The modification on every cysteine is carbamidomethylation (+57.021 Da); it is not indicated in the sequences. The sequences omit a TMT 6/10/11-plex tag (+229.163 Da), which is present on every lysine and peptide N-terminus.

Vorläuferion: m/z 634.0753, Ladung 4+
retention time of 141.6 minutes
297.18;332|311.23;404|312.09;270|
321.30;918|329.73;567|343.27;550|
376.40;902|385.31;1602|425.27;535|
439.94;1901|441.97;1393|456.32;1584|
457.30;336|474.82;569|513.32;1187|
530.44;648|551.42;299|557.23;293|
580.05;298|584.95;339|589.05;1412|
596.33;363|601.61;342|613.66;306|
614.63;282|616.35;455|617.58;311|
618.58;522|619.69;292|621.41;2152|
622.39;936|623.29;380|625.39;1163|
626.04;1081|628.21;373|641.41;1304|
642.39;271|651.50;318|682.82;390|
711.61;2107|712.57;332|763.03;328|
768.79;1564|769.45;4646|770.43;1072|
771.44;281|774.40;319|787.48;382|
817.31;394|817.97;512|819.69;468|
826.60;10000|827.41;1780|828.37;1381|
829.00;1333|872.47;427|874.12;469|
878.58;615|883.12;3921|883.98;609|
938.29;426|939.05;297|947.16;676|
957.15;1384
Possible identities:
* LLGQQLDDGSFHDPCPVIHR, probability 99%
PTMs: only the fixed ones
Elemental formula: C108[13C]4H174N31[15N]O33S
Calculated monoisotopic mass: 2532.2746 Da
Matched intensity: 66%
Cleavages seen: 12 of 19
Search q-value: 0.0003
Measured neutral mass: 2532.272 Da
Order taken from the database: S10-D13, P14-C15, P16-V17, I18-R20
Fragment ions:
297.18;332 (n/a)|311.23;404 (n/a)|312.09;270 (n/a)|
321.30;918 (b4 2+)|329.73;567 (n/a)|343.27;550 (b1)|
376.40;902 (n/a)|385.31;1602 (b5 2+)|425.27;535 (y3)|
439.94;1901 (y7 2+)|441.97;1393 (b6 2+)|456.32;1584 (b2)|
457.30;336 (b2 isotope)|474.82;569 (n/a)|513.32;1187 (b3)|
530.44;648 (n/a)|551.42;299 (n/a)|557.23;293 (n/a)|
580.05;298 (n/a)|584.95;339 (n/a)|589.05;1412 (y15 3+)|
596.33;363 (n/a)|601.61;342 (n/a)|613.66;306 (n/a)|
614.63;282 (n/a)|616.35;455 (n/a)|617.58;311 (n/a)|
618.58;522 (n/a)|619.69;292 (n/a)|621.41;2152 (y5)|
622.39;936 (y5 isotope)|623.29;380 (n/a)|625.39;1163 (n/a)|
626.04;1081 (n/a)|628.21;373 (n/a)|641.41;1304 (b4)|
642.39;271 (b4 isotope)|651.50;318 (n/a)|682.82;390 (y11 2+)|
711.61;2107 (y12 2+)|712.57;332 (n/a)|763.03;328 (n/a)|
768.79;1564 (y13 2+)|769.45;4646 (b5)|770.43;1072 (b5 isotope)|
771.44;281 (n/a)|774.40;319 (n/a)|787.48;382 (n/a)|
817.31;394 (n/a)|817.97;512 (n/a)|819.69;468 (n/a)|
826.60;10000 (y14 2+)|827.41;1780 (n/a)|828.37;1381 (n/a)|
829.00;1333 (n/a)|872.47;427 (n/a)|874.12;469 (n/a)|
878.58;615 (y7)|883.12;3921 (y15 2+)|883.98;609 (n/a)|
938.29;426 (n/a)|939.05;297 (n/a)|947.16;676 (n/a)|
957.15;1384 (b15 2+)

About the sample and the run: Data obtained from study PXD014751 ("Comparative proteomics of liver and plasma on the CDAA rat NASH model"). Biological source: Rattus norvegicus. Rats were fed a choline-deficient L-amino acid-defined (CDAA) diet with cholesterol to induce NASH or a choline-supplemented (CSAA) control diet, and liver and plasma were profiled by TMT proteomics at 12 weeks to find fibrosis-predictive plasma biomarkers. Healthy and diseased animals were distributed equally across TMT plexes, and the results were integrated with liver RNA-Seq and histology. Sample details: strain: Han Wistar (RjHan:WI); time: 12 weeks on diet; diet: CDAA and CSAA animals mixed in one TMT plex. For digestion, trypsin was used. Precursors were fragmented using CID; instrument: Orbitrap Fusion Lumos. Fragment tolerance: 0.5 m/z.